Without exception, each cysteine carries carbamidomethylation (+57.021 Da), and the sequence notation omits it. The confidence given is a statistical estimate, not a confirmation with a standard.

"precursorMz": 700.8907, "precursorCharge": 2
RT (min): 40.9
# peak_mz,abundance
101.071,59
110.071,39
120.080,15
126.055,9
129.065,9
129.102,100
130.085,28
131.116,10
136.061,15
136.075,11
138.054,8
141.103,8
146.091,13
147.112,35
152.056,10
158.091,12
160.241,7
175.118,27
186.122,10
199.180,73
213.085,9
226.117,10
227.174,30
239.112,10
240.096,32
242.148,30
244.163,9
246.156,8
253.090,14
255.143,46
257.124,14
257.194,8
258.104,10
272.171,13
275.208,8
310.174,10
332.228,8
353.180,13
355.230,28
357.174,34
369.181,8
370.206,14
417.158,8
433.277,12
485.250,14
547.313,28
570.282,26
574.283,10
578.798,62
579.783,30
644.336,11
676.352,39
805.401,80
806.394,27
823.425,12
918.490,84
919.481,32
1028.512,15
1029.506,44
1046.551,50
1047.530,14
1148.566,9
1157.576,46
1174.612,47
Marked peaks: 101.071 (immonium Q), 129.102 (y1-H2O+), 130.085 (y1-NH3+), 147.112 (y1+), 186.122 (internal-GK), 199.180 (a2+), 227.174 (b2+), 242.148 (internal-LQ), 257.124 (internal-QQ), 257.194 (y2-H2O+), 275.208 (y2+), 332.228 (y3+), 355.230 (b3+), 370.206 (internal-LQQ), 433.277 (y4+), 547.313 (y5+), 578.798 (y10-H2O++), 676.352 (y6+), 805.401 (y7+), 918.490 (y8+), 1029.506 (y9-NH3+), 1046.551 (y9+), 1157.576 (y10-NH3+), 1174.612 (y10+)
Interpretation: ILQQLEENTGKK - 99%
PTMs: none | Molecular formula: C60H105N17O21 | Matched intensity: 60% | Backbone bonds with an ion: 10 of 11 | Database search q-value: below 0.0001 | Observed mass: 1399.767 Da | Residues whose order the peaks leave open: none

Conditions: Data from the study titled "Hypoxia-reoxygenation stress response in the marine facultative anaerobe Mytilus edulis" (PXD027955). Species of origin: Mytilus edulis. Recorded for this sample: material: digestive gland mitochondria; extract: phosphoprotein enrichment; treatment: hypoxia-reoxygenation (10 min anoxia, 15 min reoxygenation). The enzyme used for digestion was trypsin. Instrument: Q Exactive.